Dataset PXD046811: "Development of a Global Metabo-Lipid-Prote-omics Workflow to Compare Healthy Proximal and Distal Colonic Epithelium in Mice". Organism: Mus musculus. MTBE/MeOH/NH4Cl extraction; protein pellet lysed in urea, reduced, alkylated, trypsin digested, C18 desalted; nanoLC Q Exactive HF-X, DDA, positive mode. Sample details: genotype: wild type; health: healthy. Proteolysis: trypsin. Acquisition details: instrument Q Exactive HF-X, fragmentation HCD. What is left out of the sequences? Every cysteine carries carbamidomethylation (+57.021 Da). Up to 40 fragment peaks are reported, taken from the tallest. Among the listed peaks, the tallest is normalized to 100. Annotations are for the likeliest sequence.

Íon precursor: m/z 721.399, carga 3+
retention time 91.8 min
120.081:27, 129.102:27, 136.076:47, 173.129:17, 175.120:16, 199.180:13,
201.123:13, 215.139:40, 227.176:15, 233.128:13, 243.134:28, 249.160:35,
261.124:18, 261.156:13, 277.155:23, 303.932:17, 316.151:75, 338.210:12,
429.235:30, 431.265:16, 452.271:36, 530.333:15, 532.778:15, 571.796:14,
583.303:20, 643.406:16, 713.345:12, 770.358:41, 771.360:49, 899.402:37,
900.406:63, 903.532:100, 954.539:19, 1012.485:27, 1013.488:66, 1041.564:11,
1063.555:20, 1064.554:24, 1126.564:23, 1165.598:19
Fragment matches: 120.081 imm. F | 129.102 y1-H2O | 136.076 imm. Y | 215.139 a2 | 243.134 b2 | 261.156 y2 | 338.210 b3-H2O | 431.265 y4 | 452.271 y8 2+ | 530.333 y5 | 571.796 b10-H2O 2+ | 643.406 y6 | 903.532 y8
Proposed peptides: {"EILAEKNFNTVPYIVGINK": "90%"}
Mods: none
Monoisotopic mass: 2161.1783 Da
Share of listed intensity explained: 35%
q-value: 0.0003
Measured neutral mass: 2161.175 Da
Residues whose order the peaks leave open: E1-I2, L3-V11, P12-Y13, G16-I17, N18-K19